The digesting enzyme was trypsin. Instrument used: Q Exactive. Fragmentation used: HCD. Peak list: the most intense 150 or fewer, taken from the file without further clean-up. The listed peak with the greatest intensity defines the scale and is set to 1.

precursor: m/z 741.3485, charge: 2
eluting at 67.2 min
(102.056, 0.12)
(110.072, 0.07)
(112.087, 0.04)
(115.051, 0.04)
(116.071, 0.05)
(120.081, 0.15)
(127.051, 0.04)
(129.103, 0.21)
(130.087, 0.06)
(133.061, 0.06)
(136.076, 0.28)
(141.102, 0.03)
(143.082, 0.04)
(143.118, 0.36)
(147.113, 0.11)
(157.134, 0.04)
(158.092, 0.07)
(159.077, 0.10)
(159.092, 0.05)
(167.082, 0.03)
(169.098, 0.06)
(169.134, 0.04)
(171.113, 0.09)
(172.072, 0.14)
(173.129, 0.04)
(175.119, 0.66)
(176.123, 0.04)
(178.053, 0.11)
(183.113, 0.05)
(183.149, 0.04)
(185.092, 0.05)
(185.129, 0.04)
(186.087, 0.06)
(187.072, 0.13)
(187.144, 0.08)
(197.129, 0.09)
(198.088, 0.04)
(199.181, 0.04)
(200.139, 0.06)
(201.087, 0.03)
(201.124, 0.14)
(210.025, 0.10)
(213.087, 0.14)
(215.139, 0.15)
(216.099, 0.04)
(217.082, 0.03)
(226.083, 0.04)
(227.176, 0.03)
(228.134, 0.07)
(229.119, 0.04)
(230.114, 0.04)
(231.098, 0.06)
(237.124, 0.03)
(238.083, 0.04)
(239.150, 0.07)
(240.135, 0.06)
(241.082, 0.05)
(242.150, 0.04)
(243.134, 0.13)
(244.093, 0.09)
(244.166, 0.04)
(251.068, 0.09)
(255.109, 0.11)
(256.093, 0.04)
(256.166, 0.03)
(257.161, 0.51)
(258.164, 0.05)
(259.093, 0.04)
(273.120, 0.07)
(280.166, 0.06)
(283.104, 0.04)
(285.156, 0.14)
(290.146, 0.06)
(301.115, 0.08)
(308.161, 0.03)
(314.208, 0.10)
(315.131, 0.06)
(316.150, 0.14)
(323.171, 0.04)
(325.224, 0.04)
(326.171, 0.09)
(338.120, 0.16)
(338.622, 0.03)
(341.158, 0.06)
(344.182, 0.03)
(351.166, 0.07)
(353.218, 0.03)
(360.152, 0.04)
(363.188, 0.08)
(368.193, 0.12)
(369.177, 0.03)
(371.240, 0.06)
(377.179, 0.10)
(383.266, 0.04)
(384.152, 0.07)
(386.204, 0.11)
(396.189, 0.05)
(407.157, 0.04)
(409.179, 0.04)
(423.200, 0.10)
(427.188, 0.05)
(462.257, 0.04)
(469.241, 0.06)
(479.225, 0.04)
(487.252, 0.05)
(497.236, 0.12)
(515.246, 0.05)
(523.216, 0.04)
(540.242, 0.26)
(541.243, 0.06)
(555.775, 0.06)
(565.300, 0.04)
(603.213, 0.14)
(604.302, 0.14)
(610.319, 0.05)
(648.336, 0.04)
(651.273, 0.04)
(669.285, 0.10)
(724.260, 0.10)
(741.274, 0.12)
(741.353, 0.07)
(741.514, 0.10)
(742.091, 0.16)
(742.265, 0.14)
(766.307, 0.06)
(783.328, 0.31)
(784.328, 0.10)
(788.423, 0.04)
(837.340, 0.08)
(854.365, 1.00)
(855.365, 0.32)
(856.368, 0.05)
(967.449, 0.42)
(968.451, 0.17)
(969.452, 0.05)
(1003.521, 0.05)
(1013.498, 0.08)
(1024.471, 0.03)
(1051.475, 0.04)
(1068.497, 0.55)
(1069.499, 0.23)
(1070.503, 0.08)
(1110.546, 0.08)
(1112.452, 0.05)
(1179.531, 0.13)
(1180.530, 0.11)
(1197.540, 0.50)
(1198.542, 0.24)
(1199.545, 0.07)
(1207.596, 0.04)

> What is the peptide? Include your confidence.
GGGIETIANEYSDR, probability 0.99

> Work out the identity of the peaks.
102.056 = imm E | 112.087 = imm R-NH3 | 115.051 = b2 | 136.076 = imm Y | 143.118 = int. GI-CO | 157.134 = int. IA-CO | 158.092 = y1-NH3 | 171.113 = int. GI | 172.072 = b3 | 175.119 = y1 | 176.123 = y1 isotope | 185.129 = int. IA | 186.087 = int. AN | 187.144 = int. TI-CO | 197.129 = int. TI-H2O | 213.087 = int. ET-H2O | 215.139 = int. TI | 216.099 = int. NE-CO | 226.083 = int. NE-H2O | 228.134 = int. GGI | 231.098 = int. ET | 243.134 = int. IE | 244.093 = int. NE | 257.161 = a4 | 258.164 = a4 isotope | 273.120 = y2-NH3 | 285.156 = b4 | 290.146 = y2 | 315.131 = int. ANE | 326.171 = int. IET-H2O | 344.182 = int. IET | 360.152 = y3-NH3 | 377.179 = y3 | 396.189 = b5-H2O | 407.157 = int. NEY | 487.252 = a6 | 497.236 = b6-H2O | 515.246 = b6 | 523.216 = y4-NH3 | 540.242 = y4 | 541.243 = y4 isotope | 610.319 = b7-H2O | 651.273 = y5-H2O | 669.285 = y5 | 741.353 = precursor(2+) | 766.307 = y6-NH3 | 783.328 = y6 | 784.328 = y6 isotope | 837.340 = y7-NH3 | 854.365 = y7 | 855.365 = y7 isotope | 856.368 = y7 2nd isotope | 967.449 = y8 | 968.451 = y8 isotope | 969.452 = y8 2nd isotope | 1051.475 = y9-NH3 | 1068.497 = y9 | 1069.499 = y9 isotope | 1070.503 = y9 2nd isotope | 1179.531 = y10-H2O | 1180.530 = y10-H2O isotope | 1197.540 = y10 | 1198.542 = y10 isotope | 1199.545 = y10 2nd isotope

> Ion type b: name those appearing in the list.
b2, b3, b4 and b6.